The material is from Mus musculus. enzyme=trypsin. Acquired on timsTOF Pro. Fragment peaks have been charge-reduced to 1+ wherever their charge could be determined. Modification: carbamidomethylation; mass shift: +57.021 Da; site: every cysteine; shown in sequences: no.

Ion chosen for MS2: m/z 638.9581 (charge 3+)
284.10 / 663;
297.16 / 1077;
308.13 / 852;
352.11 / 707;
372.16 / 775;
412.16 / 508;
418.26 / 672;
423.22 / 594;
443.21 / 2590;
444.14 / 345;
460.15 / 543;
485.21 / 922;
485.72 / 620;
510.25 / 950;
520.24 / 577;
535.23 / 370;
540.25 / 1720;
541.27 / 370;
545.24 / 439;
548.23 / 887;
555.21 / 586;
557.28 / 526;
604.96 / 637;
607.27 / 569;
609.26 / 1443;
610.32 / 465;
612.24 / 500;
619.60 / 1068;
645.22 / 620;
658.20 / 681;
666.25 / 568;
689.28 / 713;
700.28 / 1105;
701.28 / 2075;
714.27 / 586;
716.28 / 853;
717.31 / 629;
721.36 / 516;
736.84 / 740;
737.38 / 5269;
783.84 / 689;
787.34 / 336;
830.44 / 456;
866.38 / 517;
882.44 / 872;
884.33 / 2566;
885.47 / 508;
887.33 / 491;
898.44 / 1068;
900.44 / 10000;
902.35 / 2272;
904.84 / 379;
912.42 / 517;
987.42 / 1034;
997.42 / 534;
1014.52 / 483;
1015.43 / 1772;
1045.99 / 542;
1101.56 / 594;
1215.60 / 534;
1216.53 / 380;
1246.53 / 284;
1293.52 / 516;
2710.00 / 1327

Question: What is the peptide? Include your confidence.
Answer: YHAAPCN(deam)SIYNISFEK (90%)

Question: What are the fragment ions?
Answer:
y3	423.22
b4	443.21
y4	510.25
b5	540.25
b6	700.28
y12++	736.84
y6	737.38
y7-H2O	882.44
b8-H2O	884.33
y7	900.44
b8	902.35
b9-H2O	997.42
b9	1015.43
y10	1215.60

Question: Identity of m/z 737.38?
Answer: For m/z 737.38, the assignment is y6: the last 6 residues (NISFEK), charge 1+.

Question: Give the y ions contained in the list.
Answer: y3, y4, y6, y7, y10 and y12.

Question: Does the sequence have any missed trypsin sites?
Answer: Missed sites: 0.